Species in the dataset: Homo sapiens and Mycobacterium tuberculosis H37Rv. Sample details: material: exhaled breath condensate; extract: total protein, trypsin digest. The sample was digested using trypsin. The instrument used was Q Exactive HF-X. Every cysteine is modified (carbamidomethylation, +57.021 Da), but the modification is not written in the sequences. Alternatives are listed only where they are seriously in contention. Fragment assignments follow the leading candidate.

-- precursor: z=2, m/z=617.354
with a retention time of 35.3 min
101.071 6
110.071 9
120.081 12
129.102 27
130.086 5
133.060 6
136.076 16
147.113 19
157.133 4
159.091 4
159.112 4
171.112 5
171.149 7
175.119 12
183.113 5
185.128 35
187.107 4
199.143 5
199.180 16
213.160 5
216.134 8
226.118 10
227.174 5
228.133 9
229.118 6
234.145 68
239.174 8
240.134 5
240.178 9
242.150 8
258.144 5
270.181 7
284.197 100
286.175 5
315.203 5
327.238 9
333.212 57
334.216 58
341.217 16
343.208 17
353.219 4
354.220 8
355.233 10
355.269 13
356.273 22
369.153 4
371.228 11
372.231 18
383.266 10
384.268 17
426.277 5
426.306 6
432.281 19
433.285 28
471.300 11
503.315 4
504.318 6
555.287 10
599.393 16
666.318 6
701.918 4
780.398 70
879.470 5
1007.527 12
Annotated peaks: [(101.071, "imm Q"), (175.119, "y1"), (199.180, "a2"), (227.174, "b2"), (228.133, "GAV internal"), (242.150, "LGA internal"), (284.197, "b3"), (327.238, "a4"), (341.217, "LGAV internal"), (343.208, "y3"), (355.233, "b4"), (555.287, "y5"), (666.318, "y6-NH3"), (780.398, "y7"), (879.470, "y8"), (1007.527, "y10")]
Potential peptides:
1. LLGAVPQPDPAR (99%)
Mods: none | Molecular formula: C55H92N16O16 | Calculated monoisotopic mass: 1232.6877 Da | Share of listed intensity explained: 33% | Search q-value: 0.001 | Species: Mycobacterium tuberculosis | Precursor neutral mass: 1232.693 Da | Residues the ladder does not order: P6-Q7, P8-D9, P10-A11